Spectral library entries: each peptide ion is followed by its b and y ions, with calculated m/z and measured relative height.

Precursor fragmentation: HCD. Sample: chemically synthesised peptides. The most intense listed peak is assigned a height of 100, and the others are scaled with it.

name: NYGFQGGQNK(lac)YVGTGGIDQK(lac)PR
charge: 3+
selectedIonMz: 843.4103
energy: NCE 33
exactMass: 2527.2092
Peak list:
175.119 (100) y1
272.172 (8) y2
278.114 (7) b2
335.135 (3) b3
472.288 (3) y3
600.346 (8) y4
715.373 (6) y5
885.479 (6) y7
942.500 (7) y8
1043.548 (4) y9
1100.569 (15) y10
1199.638 (4) y11

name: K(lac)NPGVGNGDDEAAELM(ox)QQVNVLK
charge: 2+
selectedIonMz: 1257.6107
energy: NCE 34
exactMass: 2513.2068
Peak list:
147.113 (30) y1
260.197 (49) y2
315.166 (97) b2
469.241 (22) b4
473.308 (51) y4
568.309 (29) b5
572.377 (28) y5
828.494 (19) y7
975.529 (15) y8
1100.531 (100) y21 2+
1217.656 (18) y10
1226.528 (19) b12
1359.730 (18) y12

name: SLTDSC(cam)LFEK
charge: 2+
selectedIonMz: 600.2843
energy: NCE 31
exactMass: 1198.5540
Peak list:
147.113 (11) y1
201.123 (100) b2
276.155 (7) y2
423.224 (9) y3
536.308 (5) y4
696.339 (6) y5
783.371 (16) y6
898.398 (5) y7
924.413 (1) b8
999.445 (20) y8
1053.456 (1) b9

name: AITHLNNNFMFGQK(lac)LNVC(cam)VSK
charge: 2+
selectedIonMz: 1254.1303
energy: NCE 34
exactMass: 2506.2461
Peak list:
147.113 (16) y1
185.128 (14) b2
234.145 (60) y2
333.213 (33) y3
423.235 (100) b4
536.319 (57) b5
650.362 (29) b6
764.405 (28) b7
844.914 (23) b14 2+
878.448 (40) b8
1025.516 (43) b9
1156.557 (48) b10
1181.078 (14) b20 2+
1303.625 (28) b11
1360.647 (25) b12
1488.705 (29) b13

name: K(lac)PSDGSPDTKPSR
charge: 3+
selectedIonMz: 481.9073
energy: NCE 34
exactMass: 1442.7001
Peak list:
175.119 (15) y1
294.677 (16) y5 2+
298.176 (8) b2
359.204 (100) y3
385.208 (6) b3
400.717 (29) y7 2+
472.743 (10) y9 2+
487.299 (12) y4
530.257 (12) y10 2+
573.773 (22) y11 2+
588.346 (21) y5
622.299 (37) y12 2+
644.289 (11) b6
703.373 (9) y6
800.426 (47) y7
856.368 (16) b8
944.480 (9) y9
1146.539 (9) y11

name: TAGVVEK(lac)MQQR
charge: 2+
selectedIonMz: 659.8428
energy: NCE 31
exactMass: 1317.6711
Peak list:
173.092 (30) b2
175.119 (100) y1
230.114 (79) b3
303.178 (17) y2
329.182 (34) b4
379.208 (1) b7 2+
431.236 (19) y3
446.221 (6) y6 2+
562.277 (15) y4
757.409 (2) b7
762.393 (30) y5
891.435 (62) y6
990.504 (55) y7
1089.572 (4) y8
1146.594 (23) y9
1217.631 (4) y10

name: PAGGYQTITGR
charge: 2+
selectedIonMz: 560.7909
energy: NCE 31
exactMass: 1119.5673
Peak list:
169.097 (30) b2
175.119 (100) y1
226.119 (19) b3
232.140 (24) y2
283.140 (49) b4
333.188 (27) y3
446.203 (10) b5
446.272 (16) y4
547.320 (11) y5
675.378 (10) y6
838.442 (3) y7
895.463 (11) y8
952.485 (41) y9
1023.522 (42) y10

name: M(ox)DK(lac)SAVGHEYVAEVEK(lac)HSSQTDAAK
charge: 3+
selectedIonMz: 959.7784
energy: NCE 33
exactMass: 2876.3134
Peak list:
147.113 (50) y1
218.150 (38) y2
263.070 (21) b2
289.187 (50) y3
404.214 (13) y4
463.186 (58) b3
472.725 (12) y9 2+
505.262 (23) y5
522.227 (25) b9 2+
550.218 (16) b4
572.783 (34) y10 2+
603.758 (22) b10 2+
637.305 (12) y11 2+
653.293 (18) b11 2+
686.839 (26) y12 2+
720.352 (25) y7
753.332 (17) b13 2+
807.384 (68) y8
944.443 (100) y9
1043.446 (20) b9
1050.995 (24) y18 2+
1079.491 (57) b18 2+
1079.506 (57) y19 2+
1129.040 (33) y20 2+
1144.559 (37) y10
1164.559 (30) y21 2+
1187.037 (13) b20 2+
1208.075 (29) y22 2+
1273.602 (47) y11
1295.074 (14) b22 2+
1372.670 (34) y12
1376.615 (14) b12
1501.713 (15) y13
1572.750 (25) y14
1671.818 (18) y15
1733.769 (14) b15
1834.882 (17) y16

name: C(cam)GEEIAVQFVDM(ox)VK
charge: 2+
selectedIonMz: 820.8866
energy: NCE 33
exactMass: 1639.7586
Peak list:
147.113 (30) y1
246.181 (7) y2
393.217 (28) y3
508.244 (46) y4
607.312 (27) y5
754.380 (42) y6
882.439 (41) y7
981.507 (54) y8
1052.544 (100) y9
1165.629 (33) y10
1294.671 (13) y11
1423.714 (5) y12

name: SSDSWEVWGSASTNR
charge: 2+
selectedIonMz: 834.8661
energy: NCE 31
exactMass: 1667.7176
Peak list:
175.071 (10) b2
175.119 (41) y1
289.162 (7) y2
290.098 (12) b3
377.130 (10) b4
390.210 (5) y3
477.242 (16) y4
548.279 (18) y5
563.210 (4) b5
635.311 (25) y6
646.805 (1) y11 2+
692.252 (6) b6
692.332 (78) y7
747.834 (3) y13 2+
791.321 (16) b7
878.411 (100) y8
977.480 (35) y9
1106.522 (34) y10
1292.602 (12) y11
1379.634 (1) y12

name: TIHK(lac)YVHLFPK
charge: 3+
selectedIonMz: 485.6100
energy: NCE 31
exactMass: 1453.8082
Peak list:
147.113 (63) y1
215.139 (37) b2
244.166 (100) y2
321.192 (25) y5 2+
352.198 (20) b3
391.234 (19) y3
452.258 (8) y7 2+
504.318 (13) y4
532.798 (19) b8 2+
552.314 (22) b4
552.316 (22) y8 2+
606.332 (18) b9 2+
620.846 (58) y9 2+
641.377 (19) y5
654.859 (3) b10 2+
677.388 (2) y10 2+
715.377 (7) b5
740.445 (4) y6
814.446 (12) b6
903.509 (7) y7
951.505 (10) b7
1103.625 (7) y8
1211.657 (1) b9

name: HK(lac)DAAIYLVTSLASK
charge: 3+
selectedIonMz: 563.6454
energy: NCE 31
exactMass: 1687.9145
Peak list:
147.113 (10) y1
234.145 (19) y2
262.627 (1) b4 2+
298.145 (2) b5 2+
305.182 (25) y3
338.182 (13) b2
354.687 (2) b6 2+
409.753 (1) y8 2+
418.266 (9) y4
436.219 (9) b7 2+
453.209 (3) b3
491.284 (1) y9 2+
492.761 (5) b8 2+
505.298 (24) y5
524.246 (7) b4
542.295 (2) b9 2+
592.819 (1) b10 2+
595.283 (61) b5
606.346 (66) y6
705.414 (70) y7
708.367 (100) b6
818.498 (29) y8
871.431 (61) b7
981.562 (9) y9
984.515 (19) b8
1083.583 (1) b9

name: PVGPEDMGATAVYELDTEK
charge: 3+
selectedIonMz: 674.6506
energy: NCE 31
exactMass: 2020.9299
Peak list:
147.113 (74) y1
197.128 (51) b2
254.150 (22) b3
303.161 (19) y5 2+
351.203 (3) b4
377.203 (52) y3
449.214 (45) y7 2+
480.245 (41) b5
492.230 (54) y4
595.272 (25) b6
605.314 (58) y5
620.309 (15) y11 2+
726.313 (24) b7
734.357 (89) y6
783.334 (9) b8
836.375 (10) y15 2+
854.371 (64) b9
897.420 (100) y7
955.419 (24) b10
996.488 (39) y8
1026.456 (16) b11
1067.526 (55) y9
1125.525 (33) b12
1168.573 (8) y10
1645.741 (4) b16

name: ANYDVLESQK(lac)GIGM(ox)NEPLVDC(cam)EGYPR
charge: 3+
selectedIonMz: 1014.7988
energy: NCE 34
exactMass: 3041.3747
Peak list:
175.119 (89) y1
186.087 (60) b2
272.172 (100) y2
349.151 (17) b3
464.178 (55) b4
492.257 (63) y4
563.246 (31) b5
676.330 (15) b6
805.373 (20) b7
1220.579 (19) b10